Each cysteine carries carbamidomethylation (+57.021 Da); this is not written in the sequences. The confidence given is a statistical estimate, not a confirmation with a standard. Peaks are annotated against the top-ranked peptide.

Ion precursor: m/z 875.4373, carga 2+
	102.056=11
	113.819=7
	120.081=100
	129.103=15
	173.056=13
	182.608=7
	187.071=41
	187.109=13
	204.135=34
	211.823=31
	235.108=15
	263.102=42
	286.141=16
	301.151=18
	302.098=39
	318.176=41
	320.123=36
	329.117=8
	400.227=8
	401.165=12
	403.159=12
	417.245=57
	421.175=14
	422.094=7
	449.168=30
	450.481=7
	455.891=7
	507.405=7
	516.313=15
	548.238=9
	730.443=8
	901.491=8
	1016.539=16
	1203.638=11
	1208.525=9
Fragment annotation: y2 (204.135); y3 (318.176); y4 (417.245); y5 (516.313); y7 (730.443); y10 (1016.539); b2 (263.102); b3 (320.123); b4 (449.168); b5 (548.238); y1-H2O (129.103); y2-NH3 (187.109); y3-NH3 (301.151); a2 (235.108); internal-DG (173.056); internal-GE (187.071); internal-GEV (286.141); internal-DGE (302.098); internal-DGEV (401.165); immonium E (102.056); immonium F (120.081)
Possible identities:
* FDGEVSVDGNTLVVNGK	very strong, 99%
Modified residues: none
Calculated mass: 1748.8581 Da
Precursor mass error: +1.1 ppm
Share of listed intensity explained: 80%
Bond coverage: 10 of 16
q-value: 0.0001
Organism: Cupriavidus necator
Residues whose order the peaks leave open: F1-D2, S6-V7, D8-N10, T11-L12, G16-K17

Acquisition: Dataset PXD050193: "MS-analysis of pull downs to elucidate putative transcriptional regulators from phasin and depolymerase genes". Sample origin: Cupriavidus necator H16. Sample details: strain: Re2058/pCB113 (derived from H16); material: promoter pull-down eluate from crude protein extract; medium: mineral salts medium with canola oil and urea; treatment: promoter DNA pull-down. Proteins were cut into peptides with trypsin. Source instrument: Q Exactive HF. Charge deconvolution was applied to those fragments whose charge was readable.